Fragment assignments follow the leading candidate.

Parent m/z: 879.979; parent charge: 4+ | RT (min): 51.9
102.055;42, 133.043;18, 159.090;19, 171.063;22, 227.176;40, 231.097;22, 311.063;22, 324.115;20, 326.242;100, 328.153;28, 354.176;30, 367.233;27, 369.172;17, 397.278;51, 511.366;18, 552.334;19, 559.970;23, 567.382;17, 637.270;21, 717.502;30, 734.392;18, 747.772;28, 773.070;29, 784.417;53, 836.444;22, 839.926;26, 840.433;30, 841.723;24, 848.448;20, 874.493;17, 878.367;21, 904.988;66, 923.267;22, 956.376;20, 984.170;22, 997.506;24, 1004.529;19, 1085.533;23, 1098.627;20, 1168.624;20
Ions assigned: 784.417 is y14 2+, 848.448 is y15 2+ +Q, 904.988 is y16 2+ +L, 984.170 is y26 3+, 227.176 is b2 +LL, 326.242 is b3 +V, 567.382 is b6 +LAG, 839.926 is y15-NH3 2+, 397.278 is int. LVLA, 102.055 is imm E, 133.043 is imm C(cam), 840.433 is y15-NH3 2+ M+1
Match: LLVLAGPC(cam)LEETGELLLQTGGFSPHHFLQVLK (60%)
Measured neutral mass: 3515.887 Da

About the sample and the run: Source organism: Homo sapiens. Proteomic effects of CRISPR/Cas9-mediated POR knockdown in the human hepatic cell line HepaRG were studied. Two independent POR knockdown lines were compared with a vector control line using label-free LC-MS/MS, with three biological replicates each. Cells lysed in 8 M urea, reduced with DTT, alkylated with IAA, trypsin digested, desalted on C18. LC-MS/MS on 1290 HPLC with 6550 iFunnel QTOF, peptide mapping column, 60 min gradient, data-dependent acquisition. The sample was digested using trypsin. Recorded on 6550 iFunnel Q-TOF LC/MS.